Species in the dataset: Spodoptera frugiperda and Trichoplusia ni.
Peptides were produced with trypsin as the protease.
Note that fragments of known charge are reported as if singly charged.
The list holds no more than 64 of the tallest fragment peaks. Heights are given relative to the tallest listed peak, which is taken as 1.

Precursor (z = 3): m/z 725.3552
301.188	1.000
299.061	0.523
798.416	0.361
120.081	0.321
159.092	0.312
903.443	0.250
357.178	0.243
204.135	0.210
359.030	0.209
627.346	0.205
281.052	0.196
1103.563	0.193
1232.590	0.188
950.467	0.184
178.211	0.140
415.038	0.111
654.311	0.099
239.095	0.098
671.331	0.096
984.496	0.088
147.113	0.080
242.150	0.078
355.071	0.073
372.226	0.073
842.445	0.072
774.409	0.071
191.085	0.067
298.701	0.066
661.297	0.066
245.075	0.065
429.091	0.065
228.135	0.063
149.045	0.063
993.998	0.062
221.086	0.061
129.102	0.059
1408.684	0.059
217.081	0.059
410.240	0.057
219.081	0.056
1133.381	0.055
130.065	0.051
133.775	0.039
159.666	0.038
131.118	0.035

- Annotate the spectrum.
  147.11 (y1) | 204.14 (y2) | 301.19 (y3) | 372.23 (y4) | 627.35 (y7) | 798.42 (y9) | 984.50 (y10) | 242.15 (b2) | 357.18 (b3) | 671.33 (b6) | 129.10 (y1-18) | 228.14 (y5-18^2) | 654.31 (b6-17) | 120.08 (imm F) | 159.09 (imm W)

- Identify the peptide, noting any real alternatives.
  LQDISNLGFSDWGNGPTAPGK (firm)

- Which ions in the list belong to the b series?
  b2, b3 and b6.